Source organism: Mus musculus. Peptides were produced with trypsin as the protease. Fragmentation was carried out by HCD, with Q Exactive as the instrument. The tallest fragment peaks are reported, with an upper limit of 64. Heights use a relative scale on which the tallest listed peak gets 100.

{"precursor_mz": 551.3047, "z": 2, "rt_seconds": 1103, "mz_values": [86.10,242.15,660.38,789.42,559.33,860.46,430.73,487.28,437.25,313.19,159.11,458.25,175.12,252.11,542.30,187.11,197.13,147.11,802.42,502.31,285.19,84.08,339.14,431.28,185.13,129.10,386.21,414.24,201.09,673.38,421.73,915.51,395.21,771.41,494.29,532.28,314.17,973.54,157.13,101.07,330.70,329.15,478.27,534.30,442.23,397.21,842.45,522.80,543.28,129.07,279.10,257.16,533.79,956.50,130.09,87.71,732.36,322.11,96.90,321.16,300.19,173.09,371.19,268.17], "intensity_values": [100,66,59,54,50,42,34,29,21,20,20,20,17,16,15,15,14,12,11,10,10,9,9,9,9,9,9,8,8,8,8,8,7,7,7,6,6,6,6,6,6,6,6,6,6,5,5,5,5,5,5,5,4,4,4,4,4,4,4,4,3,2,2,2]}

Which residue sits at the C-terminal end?
That is lysine (K).

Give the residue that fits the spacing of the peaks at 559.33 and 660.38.
The gap equals 101.05 and corresponds to threonine (T), which has a residue mass of 101.05.

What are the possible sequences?
* GALAETGAGARK 99%

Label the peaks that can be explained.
[(84.08, "immonium K-NH3"), (86.10, "immonium L/I"), (101.07, "a2"), (129.07, "b2"), (129.10, "y1-H2O"), (130.09, "y1-NH3"), (147.11, "y1"), (157.13, "int AL-CO"), (173.09, "int AE-CO"), (185.13, "int AL"), (201.09, "int AE"), (242.15, "b3"), (285.19, "a4"), (313.19, "b4"), (330.70, "y7++"), (386.21, "y8-H2O++"), (395.21, "y8++"), (414.24, "a5"), (421.73, "y9-H2O++"), (430.73, "y9++"), (431.28, "y4"), (442.23, "b5"), (478.27, "y10-H2O++"), (487.28, "y10++"), (502.31, "y5"), (522.80, "y11++"), (542.30, "parent-H2O++"), (543.28, "b6"), (559.33, "y6"), (660.38, "y7"), (771.41, "y8-H2O"), (789.42, "y8"), (842.45, "y9-H2O"), (860.46, "y9"), (973.54, "y10")]

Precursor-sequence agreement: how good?
Computed m/z 551.3042, giving +0.9 ppm error.

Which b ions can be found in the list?
b2, b3, b4, b5 and b6.

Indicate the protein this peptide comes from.
Small ribosomal subunit protein uS5m (Mrps5, Q99N87), residues 103 to 114.